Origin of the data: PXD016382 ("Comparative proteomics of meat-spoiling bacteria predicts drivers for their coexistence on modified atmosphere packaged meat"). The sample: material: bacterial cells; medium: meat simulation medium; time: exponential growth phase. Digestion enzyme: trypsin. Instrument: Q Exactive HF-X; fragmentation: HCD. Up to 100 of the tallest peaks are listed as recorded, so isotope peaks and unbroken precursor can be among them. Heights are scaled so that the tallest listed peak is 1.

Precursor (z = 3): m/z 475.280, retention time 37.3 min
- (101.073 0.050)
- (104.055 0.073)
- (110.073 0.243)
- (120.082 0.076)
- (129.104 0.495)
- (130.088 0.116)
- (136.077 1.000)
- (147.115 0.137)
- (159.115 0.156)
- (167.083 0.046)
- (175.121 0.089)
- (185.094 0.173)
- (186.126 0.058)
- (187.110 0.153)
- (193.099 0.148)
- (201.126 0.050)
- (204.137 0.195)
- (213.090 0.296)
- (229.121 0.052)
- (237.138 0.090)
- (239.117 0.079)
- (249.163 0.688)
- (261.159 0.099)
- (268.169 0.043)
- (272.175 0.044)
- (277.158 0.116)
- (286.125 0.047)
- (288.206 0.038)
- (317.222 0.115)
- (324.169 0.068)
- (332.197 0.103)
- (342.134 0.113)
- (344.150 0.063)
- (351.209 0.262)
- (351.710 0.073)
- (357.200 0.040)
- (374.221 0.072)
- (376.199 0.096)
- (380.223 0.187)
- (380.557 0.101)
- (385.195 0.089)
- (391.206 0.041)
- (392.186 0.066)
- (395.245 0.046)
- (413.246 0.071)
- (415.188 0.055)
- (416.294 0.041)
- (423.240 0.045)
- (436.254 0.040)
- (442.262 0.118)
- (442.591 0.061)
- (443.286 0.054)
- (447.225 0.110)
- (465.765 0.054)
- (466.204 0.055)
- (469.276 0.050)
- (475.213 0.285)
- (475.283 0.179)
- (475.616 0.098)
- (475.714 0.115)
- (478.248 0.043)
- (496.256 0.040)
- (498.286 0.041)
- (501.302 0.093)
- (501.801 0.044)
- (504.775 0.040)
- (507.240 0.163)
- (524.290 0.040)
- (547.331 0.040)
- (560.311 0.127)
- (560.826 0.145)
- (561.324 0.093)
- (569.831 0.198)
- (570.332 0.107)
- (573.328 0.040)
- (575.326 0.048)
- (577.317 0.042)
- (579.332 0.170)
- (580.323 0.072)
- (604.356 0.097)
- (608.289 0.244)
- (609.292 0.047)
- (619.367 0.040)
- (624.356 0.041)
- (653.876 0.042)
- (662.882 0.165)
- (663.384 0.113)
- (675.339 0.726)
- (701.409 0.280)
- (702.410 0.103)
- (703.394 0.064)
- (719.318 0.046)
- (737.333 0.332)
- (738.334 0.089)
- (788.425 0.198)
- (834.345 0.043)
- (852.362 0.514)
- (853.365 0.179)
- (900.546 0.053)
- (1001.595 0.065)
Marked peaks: 147.115 y1, 204.137 y2, 317.222 y3, 159.115 y3(2+), 416.294 y4, 547.331 y5, 604.356 y6, 701.409 y7, 351.209 y7(2+), 900.546 y9, 1001.595 y10, 501.302 y10(2+), 569.831 y11(2+), 380.223 y11(3+), 619.367 y12(2+), 413.246 y12(3+), 662.882 y13(2+), 187.110 b2, 423.240 b4, 524.290 b5, 504.775 b10(2+), 129.104 y1-H2O, 130.088 y1-NH3, 186.126 y2-H2O, 442.262 y9-NH3(2+), 560.826 y11-H2O(2+), 653.876 y13-H2O(2+), 268.169 b3-H2O, 577.317 b6-H2O, 395.245 a4, 469.276 prec-H2O(3+), 475.283 prec(3+), 286.125 int. PGM, 324.169 int. SVH, 385.195 int. PGMV, 104.055 imm. M, 110.073 imm. H, 351.710 y7(2+) 13C, 380.557 y11(3+) 13C, 475.616 prec(3+) 13C, 501.801 y10(2+) 13C, 561.324 y11-H2O(2+) 13C, 570.332 y11(2+) 13C, 663.384 y13(2+) 13C, 702.410 y7 13C
Peptide call: VSVHTAKPGMVIGK
Conf.: 99%
Modified residues: none
Explained intensity: 39%
Bond coverage: 12 of 13
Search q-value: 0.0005
Precursor neutral mass: 1422.818 Da
Stretches of unproven order: A6-K7